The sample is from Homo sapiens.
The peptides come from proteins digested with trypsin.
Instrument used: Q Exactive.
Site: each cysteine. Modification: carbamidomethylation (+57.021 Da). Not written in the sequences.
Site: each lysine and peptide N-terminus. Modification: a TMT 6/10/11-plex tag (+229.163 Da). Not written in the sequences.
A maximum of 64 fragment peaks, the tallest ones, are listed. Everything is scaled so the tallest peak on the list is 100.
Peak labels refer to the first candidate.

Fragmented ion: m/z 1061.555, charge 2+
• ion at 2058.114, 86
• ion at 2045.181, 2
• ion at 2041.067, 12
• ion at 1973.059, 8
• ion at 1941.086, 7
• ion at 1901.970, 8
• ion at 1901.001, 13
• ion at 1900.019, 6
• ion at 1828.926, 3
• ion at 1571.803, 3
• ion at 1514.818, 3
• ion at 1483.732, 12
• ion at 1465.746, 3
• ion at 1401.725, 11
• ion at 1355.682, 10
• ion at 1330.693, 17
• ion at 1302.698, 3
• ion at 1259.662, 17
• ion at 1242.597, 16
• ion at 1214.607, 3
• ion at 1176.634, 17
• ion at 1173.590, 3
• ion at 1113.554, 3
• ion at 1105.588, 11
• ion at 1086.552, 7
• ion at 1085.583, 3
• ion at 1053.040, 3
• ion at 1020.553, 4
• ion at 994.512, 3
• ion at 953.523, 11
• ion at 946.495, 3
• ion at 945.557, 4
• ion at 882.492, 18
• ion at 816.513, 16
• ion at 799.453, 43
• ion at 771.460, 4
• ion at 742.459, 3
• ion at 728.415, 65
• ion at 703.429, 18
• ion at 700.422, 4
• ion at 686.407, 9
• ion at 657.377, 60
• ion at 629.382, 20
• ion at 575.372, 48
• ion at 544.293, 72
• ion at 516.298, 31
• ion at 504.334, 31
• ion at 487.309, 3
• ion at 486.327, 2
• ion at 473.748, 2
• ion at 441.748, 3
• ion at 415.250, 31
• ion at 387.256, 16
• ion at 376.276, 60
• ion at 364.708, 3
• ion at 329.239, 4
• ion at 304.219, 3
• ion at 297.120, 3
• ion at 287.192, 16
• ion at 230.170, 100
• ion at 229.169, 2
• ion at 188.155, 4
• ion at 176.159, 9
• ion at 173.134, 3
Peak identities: 376.276 (y1), 504.334 (y2), 575.372 (y3), 703.429 (y4), 816.513 (y5), 945.557 (y6), 1105.588 (y7), 1176.634 (y8), 1465.746 (y11), 287.192 (b1), 415.250 (b2), 544.293 (b3), 657.377 (b4), 728.415 (b5), 799.453 (b6), 946.495 (b7), 486.327 (y2-18), 487.309 (y2-17), 686.407 (y4-17), 1259.662 (y9-64), 1330.693 (y10-64), 1514.818 (y12-64), 882.492 (b7-64), 953.523 (b8-64), 1113.554 (b9-64), 1242.597 (b10-64), 1355.682 (b11-64), 387.256 (a2), 516.298 (a3), 629.382 (a4), 700.422 (a5), 771.460 (a6), 1053.040 (parent-17^2+), 230.170 (tag ion)
First choice: GQELAAM[Oxidation]ACELQAQK - 0.99
Mods: oxidation on M7 | Formula: C83[13C]8H154N22[15N]2O29S2 | Matched intensity: 77% | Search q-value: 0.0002 | From protein: Periplakin (PPL, O60437) | Observed mass: 2121.095 Da | Residues the ladder does not order: none